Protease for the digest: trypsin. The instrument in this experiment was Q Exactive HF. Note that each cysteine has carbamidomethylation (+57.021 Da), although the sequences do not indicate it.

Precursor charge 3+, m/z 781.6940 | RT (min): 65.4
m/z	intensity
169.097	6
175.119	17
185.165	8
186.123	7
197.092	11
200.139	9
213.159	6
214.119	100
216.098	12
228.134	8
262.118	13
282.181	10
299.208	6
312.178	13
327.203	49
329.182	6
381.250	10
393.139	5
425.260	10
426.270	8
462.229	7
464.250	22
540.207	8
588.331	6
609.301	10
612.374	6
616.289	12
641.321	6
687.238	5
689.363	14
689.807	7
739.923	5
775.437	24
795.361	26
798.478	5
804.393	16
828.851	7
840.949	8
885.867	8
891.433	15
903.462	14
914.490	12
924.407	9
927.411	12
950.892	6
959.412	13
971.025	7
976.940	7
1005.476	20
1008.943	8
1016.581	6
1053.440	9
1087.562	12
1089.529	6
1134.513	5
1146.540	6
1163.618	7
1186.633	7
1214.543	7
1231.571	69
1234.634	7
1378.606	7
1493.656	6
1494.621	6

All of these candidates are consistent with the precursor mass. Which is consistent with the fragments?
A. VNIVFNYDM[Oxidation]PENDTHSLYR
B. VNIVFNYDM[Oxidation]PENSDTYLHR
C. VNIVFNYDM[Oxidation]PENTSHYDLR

Choose B, VNIVFNYDM[Oxidation]PENSDTYLHR. Count of matched b and y ions: 16 for A, 19 for B and 16 for C.

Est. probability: 0.99
Peak identities: 175.119: y1, 185.165: internal IV-CO, 186.123: a2, 197.092: b2-NH3, 200.139: internal NI-CO, 213.159: internal IV, 214.119: b2, 228.134: internal NI, 262.118: internal FN, 299.208: a3, 312.178: y2, 327.203: b3, 393.139: internal NYD, 425.260: y3, 426.270: b4, 540.207: internal FNYD, 588.331: y4, 616.289: y10^2, 689.807: y11^2, 804.393: y6, 828.851: y13^2, 885.867: y14^2, 891.433: y7, 927.411: y15-CH4SO^2, 950.892: y15-NH3^2, 959.412: y15^2, 976.940: y16-CH4SO^2, 1005.476: y8, 1008.943: y16^2, 1134.513: y9, 1214.543: y10-NH3, 1231.571: y10, 1378.606: y11
Looks chimeric with: AFVHWYVGEGM[Oxidation]EEGEFSEAR (3+), giving 462.229: y4, 609.301: y5, 641.321: b5, 795.361: y7, 924.407: y8, 1146.540: b10